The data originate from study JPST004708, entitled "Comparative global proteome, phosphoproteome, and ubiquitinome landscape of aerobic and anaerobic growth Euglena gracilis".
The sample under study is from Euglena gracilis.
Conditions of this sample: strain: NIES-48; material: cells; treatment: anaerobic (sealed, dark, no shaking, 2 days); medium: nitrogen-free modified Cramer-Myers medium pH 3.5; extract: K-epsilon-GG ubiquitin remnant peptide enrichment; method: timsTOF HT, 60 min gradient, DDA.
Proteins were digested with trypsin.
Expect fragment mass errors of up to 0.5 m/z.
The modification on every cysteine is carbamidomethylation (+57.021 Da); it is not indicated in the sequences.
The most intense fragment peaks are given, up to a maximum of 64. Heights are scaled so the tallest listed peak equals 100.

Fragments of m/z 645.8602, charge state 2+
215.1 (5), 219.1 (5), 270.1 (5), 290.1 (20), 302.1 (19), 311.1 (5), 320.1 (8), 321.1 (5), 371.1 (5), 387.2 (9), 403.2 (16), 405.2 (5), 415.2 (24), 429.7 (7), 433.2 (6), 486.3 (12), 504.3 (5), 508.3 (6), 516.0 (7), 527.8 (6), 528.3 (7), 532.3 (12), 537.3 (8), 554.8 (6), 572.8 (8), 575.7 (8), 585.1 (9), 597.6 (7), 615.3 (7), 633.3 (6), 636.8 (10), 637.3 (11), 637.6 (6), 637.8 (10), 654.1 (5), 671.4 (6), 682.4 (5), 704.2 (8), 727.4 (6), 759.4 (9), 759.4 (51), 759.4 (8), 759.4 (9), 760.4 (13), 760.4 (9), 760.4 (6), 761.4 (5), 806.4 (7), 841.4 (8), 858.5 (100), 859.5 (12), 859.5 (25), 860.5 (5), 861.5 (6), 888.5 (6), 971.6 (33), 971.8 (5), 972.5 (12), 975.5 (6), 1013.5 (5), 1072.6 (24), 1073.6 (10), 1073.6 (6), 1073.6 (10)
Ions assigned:
b2 219.1
y2 290.1
b3-H2O 302.1
b3 320.1
y3 403.2
a4 405.2
b4-H2O 415.2
y6 2+ 429.7
b4 433.2
y7 2+ 486.3
a5 504.3
b5 532.3
y8 2+ 537.3
y9 2+ 572.8
parent-H2O 2+ 636.8
y5 759.4
y6-NH3 841.4
y6 858.5
y6 isotope 859.5
b7 888.5
y7 971.6
y8 1072.6
y8 isotope 1073.6
Likeliest peptide: FATIVNK[GG]IDR (confidence 0.99)
PTMs: a diglycine remnant of ubiquitin on K7
Formula: C57H95N17O17
Calculated monoisotopic mass: 1289.7092 Da
Precursor mass error: -2.6 ppm
Matched intensity: 57%
Source protein: Elongation factor 1-alpha (C1K9T9)
Location: 360-369
Neutral mass: 1289.706 Da